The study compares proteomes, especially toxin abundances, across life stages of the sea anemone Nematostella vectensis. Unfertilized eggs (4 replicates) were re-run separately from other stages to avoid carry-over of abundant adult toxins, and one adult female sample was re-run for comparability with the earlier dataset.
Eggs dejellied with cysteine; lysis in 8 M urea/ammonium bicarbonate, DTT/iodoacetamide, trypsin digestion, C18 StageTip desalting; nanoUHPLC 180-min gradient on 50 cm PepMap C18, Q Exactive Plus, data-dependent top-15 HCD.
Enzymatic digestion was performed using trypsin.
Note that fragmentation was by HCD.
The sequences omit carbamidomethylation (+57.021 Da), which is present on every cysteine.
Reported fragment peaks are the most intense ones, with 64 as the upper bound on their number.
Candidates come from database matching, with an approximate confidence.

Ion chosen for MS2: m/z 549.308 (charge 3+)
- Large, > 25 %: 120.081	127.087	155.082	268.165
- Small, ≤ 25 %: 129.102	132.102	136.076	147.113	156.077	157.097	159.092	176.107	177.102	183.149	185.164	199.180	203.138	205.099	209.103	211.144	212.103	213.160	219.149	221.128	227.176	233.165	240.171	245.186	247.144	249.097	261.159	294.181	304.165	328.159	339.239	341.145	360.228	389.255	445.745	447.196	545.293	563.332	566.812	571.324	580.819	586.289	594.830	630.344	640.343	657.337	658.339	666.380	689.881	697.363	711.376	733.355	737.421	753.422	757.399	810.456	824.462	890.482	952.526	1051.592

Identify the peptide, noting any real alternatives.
{"GPLVFLEHALIQHAT": "99%"}

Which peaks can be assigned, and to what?
y3+ +HAT 328.159
y7+ 753.422
y8+ +H 890.482
y8++ 445.745
y10++ +LE 566.812
y11++ +F 640.343
y12++ +V 689.881
b2+ +GP 155.082
b3+ +L 268.165
y13-H2O++ 737.421
a2+ 127.087
a3+ 240.171
internal PL-CO 183.149
internal LV-CO 185.164
internal LI-CO 199.180
internal HA 209.103
internal PL 211.144
internal LV 213.160
internal VF-CO 219.149
internal LI 227.176
internal FL-CO 233.165
internal VF 247.144
internal FL 261.159
internal LVF 360.228
Imm-F 120.081

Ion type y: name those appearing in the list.
y3, y7, y8, y10, y11 and y12.